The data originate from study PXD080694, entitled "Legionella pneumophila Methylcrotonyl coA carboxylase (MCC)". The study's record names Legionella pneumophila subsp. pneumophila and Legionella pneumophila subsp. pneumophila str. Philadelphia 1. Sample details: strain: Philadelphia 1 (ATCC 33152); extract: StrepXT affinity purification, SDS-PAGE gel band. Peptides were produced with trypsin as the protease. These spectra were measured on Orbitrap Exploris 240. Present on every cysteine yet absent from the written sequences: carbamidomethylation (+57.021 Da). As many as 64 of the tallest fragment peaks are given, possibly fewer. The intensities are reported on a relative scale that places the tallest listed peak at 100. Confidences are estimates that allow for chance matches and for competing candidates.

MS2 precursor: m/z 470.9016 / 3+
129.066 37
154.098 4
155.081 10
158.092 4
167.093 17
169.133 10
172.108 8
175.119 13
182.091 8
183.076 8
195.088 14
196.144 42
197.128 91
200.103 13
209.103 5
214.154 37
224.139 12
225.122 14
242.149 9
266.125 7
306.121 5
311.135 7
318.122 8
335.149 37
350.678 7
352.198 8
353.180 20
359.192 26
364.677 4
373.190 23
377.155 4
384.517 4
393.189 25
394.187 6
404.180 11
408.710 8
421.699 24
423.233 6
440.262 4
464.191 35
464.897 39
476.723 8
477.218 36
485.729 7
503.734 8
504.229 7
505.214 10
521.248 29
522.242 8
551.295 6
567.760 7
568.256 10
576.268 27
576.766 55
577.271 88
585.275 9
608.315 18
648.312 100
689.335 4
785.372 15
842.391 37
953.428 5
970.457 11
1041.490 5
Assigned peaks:
- y1 +R, 175.119
- y2 +C, 335.149
- y3 +E, 464.191
- y4 +I, 577.271
- y5 +A, 648.312
- y6 +H, 785.372
- y6++, 393.189
- y7 +G, 842.391
- y7++, 421.699
- y8 +Q, 970.457
- y8++, 485.729
- y9 +A, 1041.490
- y9++, 521.248
- y10++ +Q, 585.275
- b2 +QI, 242.149
- y1-NH3, 158.092
- y2-NH3, 318.122
- y8-NH3, 953.428
- y8-H2O++, 476.723
- y8-NH3++, 477.218
- y10-H2O++, 576.268
- y10-NH3++, 576.766
- b2-H2O, 224.139
- b2-NH3, 225.122
- b3-H2O, 352.198
- b3-NH3, 353.180
- b4-H2O, 423.233
- b5-H2O, 551.295
- b6-H2O, 608.315
- b7-H2O++, 373.190
- b8-H2O++, 408.710
- a2, 214.154
- parent-H2O+++, 464.897
- GH-CO internal, 167.093
- QA-CO internal, 172.108
- GH internal, 195.088
- QA internal, 200.103
- HA internal, 209.103
- GHA internal, 266.125
Interpretation: QIQAQGHAIECR
Estimated confidence: 99%
Calculated monoisotopic mass: 1409.6834 Da; Precursor mass error: -0.3 ppm; Cleavages seen: 10 of 11; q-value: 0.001; Source protein: Biotin carboxylase (lpg1829, Q5ZUG9); Organism: Legionella pneumophila